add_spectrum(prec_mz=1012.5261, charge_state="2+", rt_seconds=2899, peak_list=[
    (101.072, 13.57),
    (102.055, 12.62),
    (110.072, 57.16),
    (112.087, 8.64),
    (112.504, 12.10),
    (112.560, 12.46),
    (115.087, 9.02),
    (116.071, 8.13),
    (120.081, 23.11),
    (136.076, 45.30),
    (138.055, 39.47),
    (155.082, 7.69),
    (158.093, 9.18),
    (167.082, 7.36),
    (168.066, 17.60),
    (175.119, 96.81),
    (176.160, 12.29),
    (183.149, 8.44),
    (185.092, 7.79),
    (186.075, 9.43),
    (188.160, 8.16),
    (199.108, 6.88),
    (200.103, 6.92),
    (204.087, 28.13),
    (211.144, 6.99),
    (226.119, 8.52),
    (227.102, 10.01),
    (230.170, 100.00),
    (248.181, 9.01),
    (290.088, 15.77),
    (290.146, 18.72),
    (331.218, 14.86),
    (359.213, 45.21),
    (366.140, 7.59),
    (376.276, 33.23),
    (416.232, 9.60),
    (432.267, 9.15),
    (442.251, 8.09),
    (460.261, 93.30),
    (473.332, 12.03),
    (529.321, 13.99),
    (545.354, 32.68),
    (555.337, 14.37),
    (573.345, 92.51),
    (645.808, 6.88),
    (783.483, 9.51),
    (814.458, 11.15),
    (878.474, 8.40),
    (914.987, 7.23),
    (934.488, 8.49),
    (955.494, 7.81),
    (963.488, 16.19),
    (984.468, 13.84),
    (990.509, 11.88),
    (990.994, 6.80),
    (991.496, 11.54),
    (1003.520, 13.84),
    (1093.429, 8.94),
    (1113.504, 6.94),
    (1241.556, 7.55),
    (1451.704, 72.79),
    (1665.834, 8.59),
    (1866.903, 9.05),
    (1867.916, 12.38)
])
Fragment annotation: 101.07 [immonium Q], 102.06 [immonium E], 112.09 [immonium R-NH3], 136.08 [immonium Y], 158.09 [y1-NH3], 175.12 [y1], 183.15 [internal IP-CO], 211.14 [internal IP], 230.17 [cleaved tag], 290.15 [y2], 331.22 [a1], 359.21 [b1], 432.27 [a2], 442.25 [b2-H2O], 460.26 [b2], 545.35 [a3], 555.34 [b3-H2O], 573.35 [b3], 783.48 [b5], 984.47 [y8], 1003.52 [p-H2O^2+], 1113.50 [y9], 1241.56 [y10], 1451.70 [y12], 1665.83 [y14]
Suggested sequence: (+229.16)-ETIPLQESTLYTEDR 99%
Mods: a TMT 6/10/11-plex tag on the N-terminus
Calculated monoisotopic mass: 2023.0313 Da
Error: +3.2 ppm
Explained intensity: 59%
Bond coverage: 8 of 14
Protein's organism: Mus musculus
Neutral mass: 2023.038 Da

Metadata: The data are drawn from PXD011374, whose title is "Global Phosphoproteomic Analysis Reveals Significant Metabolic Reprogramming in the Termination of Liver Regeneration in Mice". In terms of species, the sample is from Mus musculus. The study maps protein phosphorylation in mouse liver at day 5 after partial hepatectomy, the termination phase of liver regeneration. It compares this with control liver. Samples were TMT-labelled and pooled, fractionated by high-pH reverse-phase chromatography, and phosphopeptides were enriched before LC-MS/MS. Sample conditions: material: liver; extract: phosphopeptides (IMAC enrichment). The enzyme used for digestion was trypsin. Tandem mass spectra were obtained on Q Exactive Plus by means of HCD fragmentation.